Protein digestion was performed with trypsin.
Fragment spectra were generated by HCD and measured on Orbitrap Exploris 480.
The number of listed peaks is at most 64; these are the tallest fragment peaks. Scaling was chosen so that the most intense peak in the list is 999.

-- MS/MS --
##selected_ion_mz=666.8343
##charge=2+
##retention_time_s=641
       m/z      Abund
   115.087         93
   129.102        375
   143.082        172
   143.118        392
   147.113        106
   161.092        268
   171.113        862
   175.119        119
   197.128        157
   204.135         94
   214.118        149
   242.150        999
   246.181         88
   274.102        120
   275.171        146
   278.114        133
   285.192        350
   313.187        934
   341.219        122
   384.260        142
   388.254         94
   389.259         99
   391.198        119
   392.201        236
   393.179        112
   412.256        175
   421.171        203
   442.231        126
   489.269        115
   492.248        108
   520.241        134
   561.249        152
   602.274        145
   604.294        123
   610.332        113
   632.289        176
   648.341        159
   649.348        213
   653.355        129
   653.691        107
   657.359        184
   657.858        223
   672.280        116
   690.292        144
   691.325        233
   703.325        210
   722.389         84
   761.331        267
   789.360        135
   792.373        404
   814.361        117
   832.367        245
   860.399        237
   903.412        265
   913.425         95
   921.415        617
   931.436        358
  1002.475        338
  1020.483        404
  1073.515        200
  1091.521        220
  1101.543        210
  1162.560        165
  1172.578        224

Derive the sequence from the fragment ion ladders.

Neutral mass 1331.654 Da (precursor m/z 666.8343, 2+).

The y ions, taken from the C-terminus, build up from water plus a proton (19.018):
y2 161.092: +142.074 = perhaps A + A
y? 489.269: +328.177 = a stretch of undetermined residues
y? 604.294: +115.025 = D
y? 691.325: +87.031 = S
y? 792.373: +101.048 = T
y? 921.415: +129.042 = E
y? 1020.483: +99.068 = V
y? 1091.521: +71.038 = A
y? 1162.560: +71.039 = A
Step from the final y ion to the whole peptide (MH+): 170.10 = a gap (could be A + V, or G + L/I, in either order)

b series from the N-terminal end, starting value H+ (1.007):
b2 171.113: +170.106 = a gap (could be A + V, or G + L/I, in either order)
b3 242.150: +71.037 = A
b4 313.187: +71.037 = A
b5 412.256: +99.069 = V
b? 1101.543: +689.287 = a stretch of undetermined residues
b? 1172.578: +71.035 = A
From the last b ion to the whole peptide (MH+ - H2O): 142.07 = perhaps A + A

Across the two ladders, b 1101.543 to the complement of y 489.269: 257.14 = a gap (could be E + K, or R + T, in either order)

So far the sequence reads [170.106 Da]AAVETSD[257.14 Da]A[142.074 Da], with masses in place of the unread parts.

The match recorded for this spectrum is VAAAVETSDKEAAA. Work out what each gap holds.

VA weighs 170.106, for the gap of 170.106.
KE weighs 257.138, for the gap of 257.14.
AA weighs 142.074, for the gap of 142.074.
Peptide mass: 1331.657 Da (calculated).

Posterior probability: 99%
Annotated peaks:
242.150	b3
313.187	b4
171.113	b2
921.415	y9
1020.483	y10
792.373	y8
143.118	a2
285.192	a4
1002.475	y10-H2O
161.092	y2
903.412	y9-H2O
691.325	y7
1172.578	b12
1091.521	y11
1101.543	b11
1073.515	y11-H2O
412.256	b5
143.082	y2-H2O
1162.560	y12
214.118	y3-H2O
384.260	a5
604.294	y6
489.269	y5